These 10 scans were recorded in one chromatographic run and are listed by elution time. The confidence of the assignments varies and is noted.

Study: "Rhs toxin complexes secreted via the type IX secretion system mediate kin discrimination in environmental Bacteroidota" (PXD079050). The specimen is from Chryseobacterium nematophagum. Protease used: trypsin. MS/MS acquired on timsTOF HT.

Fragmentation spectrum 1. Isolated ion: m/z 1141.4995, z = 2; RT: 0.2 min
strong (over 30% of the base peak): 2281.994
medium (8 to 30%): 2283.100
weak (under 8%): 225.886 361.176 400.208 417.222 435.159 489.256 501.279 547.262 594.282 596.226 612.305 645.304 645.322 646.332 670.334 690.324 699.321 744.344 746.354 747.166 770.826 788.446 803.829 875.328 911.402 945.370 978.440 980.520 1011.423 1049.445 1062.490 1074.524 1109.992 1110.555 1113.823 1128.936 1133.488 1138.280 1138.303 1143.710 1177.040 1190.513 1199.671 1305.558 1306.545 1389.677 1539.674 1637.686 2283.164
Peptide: ALMTYYFSDEWETHFDAR 0.90
Peaks accounted for: 361.176 [y(3)] | 417.222 [b(4)] | 645.304 [y(5)] | 746.354 [y(6)] | 1049.445 [y(16)++] | 1190.513 [y(9)] | 1305.558 [y(10)] | 1539.674 [y(12)] | 1637.686 [b(13)] | 2281.994 [parent]

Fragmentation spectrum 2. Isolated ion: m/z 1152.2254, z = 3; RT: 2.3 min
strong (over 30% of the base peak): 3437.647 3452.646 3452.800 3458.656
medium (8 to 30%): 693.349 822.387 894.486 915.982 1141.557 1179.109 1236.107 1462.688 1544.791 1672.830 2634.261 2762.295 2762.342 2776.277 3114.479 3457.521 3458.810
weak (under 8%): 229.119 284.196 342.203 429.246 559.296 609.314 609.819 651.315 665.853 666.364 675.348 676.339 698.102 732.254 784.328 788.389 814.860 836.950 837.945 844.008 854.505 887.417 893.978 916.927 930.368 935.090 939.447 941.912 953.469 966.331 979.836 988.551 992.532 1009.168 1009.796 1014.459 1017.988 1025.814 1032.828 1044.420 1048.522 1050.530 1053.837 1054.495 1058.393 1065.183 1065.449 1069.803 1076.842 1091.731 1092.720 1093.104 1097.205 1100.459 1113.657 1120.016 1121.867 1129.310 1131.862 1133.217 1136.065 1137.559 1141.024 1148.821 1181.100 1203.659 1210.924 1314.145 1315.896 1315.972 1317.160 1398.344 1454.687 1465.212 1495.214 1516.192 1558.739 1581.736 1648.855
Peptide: DLLSTYEYDGDNSPVIQGSALGALNGDEKWVK 0.60; else something unlisted 0.40
Peaks accounted for: 229.119 [b(2)] | 342.203 [b(3)] | 675.348 [b(6)-H2O] | 693.349 [b(6)] | 822.387 [b(7)] | 836.950 [y(16)++] | 1100.459 [b(9)] | 1317.160 [y(25)++] | 1454.687 [y(27)-NH3++] | 1544.791 [y(15)] | 2634.261 [b(26)-NH3] | 2762.342 [y(26)]

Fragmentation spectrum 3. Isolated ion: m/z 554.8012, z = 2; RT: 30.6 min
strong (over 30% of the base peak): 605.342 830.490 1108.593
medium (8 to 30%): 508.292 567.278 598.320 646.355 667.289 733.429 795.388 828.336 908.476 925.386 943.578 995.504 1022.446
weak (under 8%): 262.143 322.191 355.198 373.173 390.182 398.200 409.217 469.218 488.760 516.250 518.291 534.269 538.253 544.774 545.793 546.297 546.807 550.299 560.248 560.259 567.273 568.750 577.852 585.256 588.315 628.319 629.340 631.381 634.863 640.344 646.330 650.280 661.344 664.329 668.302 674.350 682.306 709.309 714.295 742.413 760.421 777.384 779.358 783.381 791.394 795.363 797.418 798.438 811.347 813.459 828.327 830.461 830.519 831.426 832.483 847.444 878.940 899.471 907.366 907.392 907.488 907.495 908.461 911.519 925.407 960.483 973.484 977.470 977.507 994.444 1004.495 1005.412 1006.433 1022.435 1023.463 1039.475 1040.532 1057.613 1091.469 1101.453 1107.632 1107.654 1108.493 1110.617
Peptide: LSIKEFEDK 0.90
Peaks accounted for: 262.143 [y(2)] | 373.173 [y(3)-H2O] | 398.200 [y(6)++] | 538.253 [y(4)] | 545.793 [parent-H2O++] | 546.297 [parent-H2O++ isotope] | 667.289 [y(5)] | 777.384 [y(6)-H2O] | 795.388 [y(6)] | 847.444 [b(7)] | 908.476 [y(7)] | 977.507 [y(8)-H2O] | 995.504 [y(8)] | 1108.593 [parent]

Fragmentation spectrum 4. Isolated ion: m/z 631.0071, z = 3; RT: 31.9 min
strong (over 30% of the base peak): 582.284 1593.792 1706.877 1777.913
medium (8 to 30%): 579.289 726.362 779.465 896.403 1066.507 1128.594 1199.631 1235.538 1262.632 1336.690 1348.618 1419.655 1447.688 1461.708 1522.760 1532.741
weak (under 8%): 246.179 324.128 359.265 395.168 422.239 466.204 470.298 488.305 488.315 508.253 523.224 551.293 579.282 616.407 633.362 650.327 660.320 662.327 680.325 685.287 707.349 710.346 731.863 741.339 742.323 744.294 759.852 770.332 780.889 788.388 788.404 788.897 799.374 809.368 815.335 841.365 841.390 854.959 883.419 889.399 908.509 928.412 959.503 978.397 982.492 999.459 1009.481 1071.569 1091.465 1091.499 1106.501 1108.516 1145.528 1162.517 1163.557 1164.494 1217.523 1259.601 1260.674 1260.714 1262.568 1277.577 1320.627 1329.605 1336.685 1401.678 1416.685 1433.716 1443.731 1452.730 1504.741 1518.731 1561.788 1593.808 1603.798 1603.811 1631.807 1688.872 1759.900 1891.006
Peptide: IAIAADHAGYEYKEIVK 0.99
Peaks accounted for: 246.179 [y(2)] | 324.128 [internal ADH] | 359.265 [y(3)] | 395.168 [internal AADH] | 470.298 [y(4)-H2O] | 488.305 [y(4)] | 616.407 [y(5)] | 726.362 [y(12)++] | 779.465 [y(6)] | 788.388 [y(14)-H2O++] | 908.509 [y(7)] | 1071.569 [y(8)] | 1128.594 [y(9)] | 1199.631 [y(10)] | 1336.690 [y(11)] | 1433.716 [y(12)-H2O] | 1504.741 [y(13)-H2O] | 1522.760 [y(13)] | 1532.741 [b(14)] | 1593.792 [y(14)] | 1688.872 [y(15)-H2O] | 1706.877 [y(15)] | 1759.900 [y(16)-H2O] | 1777.913 [y(16)] | 1891.006 [parent]
Likely co-fragmented peptide: VPGISEEEFQK [z=2] - 422.239 [y(3)] | 680.325 [y(5)] | 809.368 [y(6)] | 841.390 [b(8)] | 896.403 [y(7)] | 1009.481 [y(8)] | 1066.507 [y(9)] | 1163.557 [y(10)]

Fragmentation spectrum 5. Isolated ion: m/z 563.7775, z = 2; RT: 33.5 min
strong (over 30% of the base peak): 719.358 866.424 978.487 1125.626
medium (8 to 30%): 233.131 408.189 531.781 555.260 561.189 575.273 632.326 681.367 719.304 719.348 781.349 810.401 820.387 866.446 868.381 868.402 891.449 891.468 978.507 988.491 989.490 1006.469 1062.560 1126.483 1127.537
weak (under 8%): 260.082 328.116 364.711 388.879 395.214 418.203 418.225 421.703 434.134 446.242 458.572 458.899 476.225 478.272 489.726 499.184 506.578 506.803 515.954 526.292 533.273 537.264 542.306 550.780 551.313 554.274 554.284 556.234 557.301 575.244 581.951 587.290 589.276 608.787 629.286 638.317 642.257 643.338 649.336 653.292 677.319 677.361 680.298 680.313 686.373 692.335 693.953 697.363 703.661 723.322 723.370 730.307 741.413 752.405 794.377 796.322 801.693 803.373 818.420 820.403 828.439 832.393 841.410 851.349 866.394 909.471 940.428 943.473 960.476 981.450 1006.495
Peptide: M(ox)LFSGDEALK 0.90
Peaks accounted for: 233.131 [a(2)] | 408.189 [b(3)] | 531.781 [parent-CH4SO++] | 555.260 [parent-NH3++] | 557.301 [y(5)-H2O] | 632.326 [y(6)] | 719.358 [y(7)] | 796.322 [b(7)] | 866.424 [y(8)]

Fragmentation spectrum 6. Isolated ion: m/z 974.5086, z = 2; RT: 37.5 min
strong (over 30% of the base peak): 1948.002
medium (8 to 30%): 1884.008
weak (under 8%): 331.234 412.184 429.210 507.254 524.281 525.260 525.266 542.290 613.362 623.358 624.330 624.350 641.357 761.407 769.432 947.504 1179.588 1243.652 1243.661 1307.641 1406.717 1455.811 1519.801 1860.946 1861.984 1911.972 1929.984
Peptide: SNGGLLVGATMTM(ox)RPDLAK 0.85; else SNGGLLVGATM(ox)TMRPDLAK 0.05
Positional isomers that this scan does not fully resolve.
Peaks accounted for, assuming the first: 331.234 [y(3)] | 412.184 [b(5)-NH3] | 429.210 [b(5)] | 524.281 [b(6)-H2O] | 525.266 [b(6)-NH3] | 542.290 [b(6)] | 623.358 [b(7)-H2O] | 624.330 [b(7)-NH3] | 641.357 [b(7)] | 769.432 [b(9)] | 947.504 [y(8)] | 1179.588 [y(10)] | 1243.652 [y(12)-CH4SO] | 1307.641 [y(12)] | 1406.717 [y(13)] | 1519.801 [y(14)] | 1860.946 [y(18)] | 1948.002 [parent]

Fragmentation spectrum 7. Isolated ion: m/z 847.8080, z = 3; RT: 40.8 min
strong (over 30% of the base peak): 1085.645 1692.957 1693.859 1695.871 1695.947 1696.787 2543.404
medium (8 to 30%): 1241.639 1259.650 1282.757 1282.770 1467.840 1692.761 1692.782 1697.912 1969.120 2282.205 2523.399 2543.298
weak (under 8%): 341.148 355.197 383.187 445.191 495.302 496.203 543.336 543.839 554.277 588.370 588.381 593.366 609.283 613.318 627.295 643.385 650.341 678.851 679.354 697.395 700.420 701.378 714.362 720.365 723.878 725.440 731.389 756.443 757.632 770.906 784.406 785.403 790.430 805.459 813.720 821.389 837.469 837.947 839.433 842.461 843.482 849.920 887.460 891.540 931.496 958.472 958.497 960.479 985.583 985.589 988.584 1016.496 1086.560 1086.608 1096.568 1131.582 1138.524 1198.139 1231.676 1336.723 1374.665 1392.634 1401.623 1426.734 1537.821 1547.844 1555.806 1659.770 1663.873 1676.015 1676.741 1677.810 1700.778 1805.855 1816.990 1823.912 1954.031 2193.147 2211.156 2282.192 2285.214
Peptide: ESDLKKTEVTQPSIFIHSVAALK 0.99
Peaks accounted for: 445.191 [b(4)] | 588.370 [y(6)] | 678.851 [b(12)++] | 679.354 [b(12)++ isotope] | 697.395 [y(13)-NH3++] | 701.378 [b(6)] | 725.440 [y(7)] | 756.443 [y(14)++] | 784.406 [b(7)-H2O] | 785.403 [b(7)-NH3] | 985.583 [y(9)] | 1131.582 [b(10)] | 1198.139 [b(22)++] | 1241.639 [b(11)-H2O] | 1259.650 [b(11)] | 1282.757 [y(12)] | 1426.734 [b(13)-NH3] | 1816.990 [b(16)] | 1954.031 [b(17)] | 1969.120 [y(18)] | 2193.147 [b(20)-H2O] | 2211.156 [b(20)] | 2282.205 [b(21)]

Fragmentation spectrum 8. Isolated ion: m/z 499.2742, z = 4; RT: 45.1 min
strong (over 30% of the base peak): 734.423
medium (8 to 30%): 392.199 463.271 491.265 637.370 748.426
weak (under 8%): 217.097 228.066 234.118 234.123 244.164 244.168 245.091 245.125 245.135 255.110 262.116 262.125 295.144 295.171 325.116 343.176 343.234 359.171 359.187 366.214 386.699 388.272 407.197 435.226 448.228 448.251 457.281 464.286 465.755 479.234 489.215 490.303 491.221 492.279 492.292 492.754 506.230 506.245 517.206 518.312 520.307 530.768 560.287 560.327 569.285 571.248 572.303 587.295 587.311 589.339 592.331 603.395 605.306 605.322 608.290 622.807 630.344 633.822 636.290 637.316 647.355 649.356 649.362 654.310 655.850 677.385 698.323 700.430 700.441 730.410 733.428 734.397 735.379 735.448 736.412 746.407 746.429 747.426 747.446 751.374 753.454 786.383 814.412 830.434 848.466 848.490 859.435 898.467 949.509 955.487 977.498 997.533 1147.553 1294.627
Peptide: FKETGHVNAYFPLFVPK 0.90
Peaks accounted for: 234.118 [b(6)+++] | 244.164 [y(2)] | 245.125 [b(4)-NH3++] | 343.234 [y(3)] | 448.228 [b(8)-H2O++] | 490.303 [y(4)] | 492.754 [b(9)++] | 603.395 [y(5)] | 700.441 [y(6)] | 997.533 [parent++] | 1147.553 [b(10)] | 1294.627 [b(11)]

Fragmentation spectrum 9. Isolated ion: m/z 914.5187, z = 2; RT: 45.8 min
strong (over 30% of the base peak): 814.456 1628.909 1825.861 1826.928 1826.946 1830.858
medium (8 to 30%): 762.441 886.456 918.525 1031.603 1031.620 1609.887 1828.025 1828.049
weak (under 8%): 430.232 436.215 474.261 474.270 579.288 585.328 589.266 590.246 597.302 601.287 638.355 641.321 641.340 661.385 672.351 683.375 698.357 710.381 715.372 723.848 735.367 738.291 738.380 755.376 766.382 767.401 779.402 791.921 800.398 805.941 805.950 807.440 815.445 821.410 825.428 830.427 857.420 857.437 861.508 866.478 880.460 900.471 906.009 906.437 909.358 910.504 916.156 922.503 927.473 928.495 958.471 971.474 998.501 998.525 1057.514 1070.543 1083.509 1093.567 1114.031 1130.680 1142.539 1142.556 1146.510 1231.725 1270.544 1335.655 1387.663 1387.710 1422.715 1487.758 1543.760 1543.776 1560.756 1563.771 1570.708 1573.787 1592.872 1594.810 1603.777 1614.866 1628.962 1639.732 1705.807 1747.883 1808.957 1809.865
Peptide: SIPQGNTVLGVTSLNSLK 0.90
Peaks accounted for: 579.288 [b(6)-H2O] | 597.302 [b(6)] | 661.385 [y(6)] | 698.357 [b(7)] | 762.441 [y(7)] | 779.402 [b(8)-H2O] | 805.941 [y(16)-NH3++] | 814.456 [y(16)++] | 861.508 [y(8)] | 906.009 [parent-NH3++] | 910.504 [b(9)] | 918.525 [y(9)] | 1031.603 [y(10)] | 1130.680 [y(11)] | 1231.725 [y(12)] | 1609.887 [y(16)-H2O] | 1828.025 [parent]

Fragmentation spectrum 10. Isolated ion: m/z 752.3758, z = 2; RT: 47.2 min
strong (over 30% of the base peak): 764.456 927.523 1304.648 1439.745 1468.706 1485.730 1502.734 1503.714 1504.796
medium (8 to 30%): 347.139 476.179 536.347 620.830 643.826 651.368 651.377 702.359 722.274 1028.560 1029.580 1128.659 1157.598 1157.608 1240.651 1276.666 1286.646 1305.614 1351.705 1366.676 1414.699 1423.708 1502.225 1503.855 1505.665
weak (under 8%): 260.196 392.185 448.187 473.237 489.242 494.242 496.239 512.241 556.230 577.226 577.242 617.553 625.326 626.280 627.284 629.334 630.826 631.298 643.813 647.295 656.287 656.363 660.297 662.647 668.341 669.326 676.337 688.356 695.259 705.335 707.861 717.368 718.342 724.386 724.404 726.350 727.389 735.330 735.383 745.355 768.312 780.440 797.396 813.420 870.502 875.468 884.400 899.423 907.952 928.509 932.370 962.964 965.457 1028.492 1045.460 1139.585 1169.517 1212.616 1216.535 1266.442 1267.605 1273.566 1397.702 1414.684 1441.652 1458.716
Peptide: AQM(ox)ETYIDYILK 0.99
Peaks accounted for: 260.196 [y(2)] | 347.139 [b(3)] | 448.187 [a(4)] | 476.179 [b(4)] | 536.347 [y(4)] | 577.226 [b(5)] | 643.826 [y(10)-H2O++] | 651.368 [y(5)] | 707.861 [y(11)-H2O++] | 722.274 [b(6)-H2O] | 764.456 [y(6)] | 927.523 [y(7)] | 1028.560 [y(8)] | 1139.585 [y(9)-H2O] | 1157.608 [y(9)] | 1240.651 [y(10)-CH4SO] | 1286.646 [y(10)-H2O] | 1304.648 [y(10)] | 1414.699 [y(11)-H2O]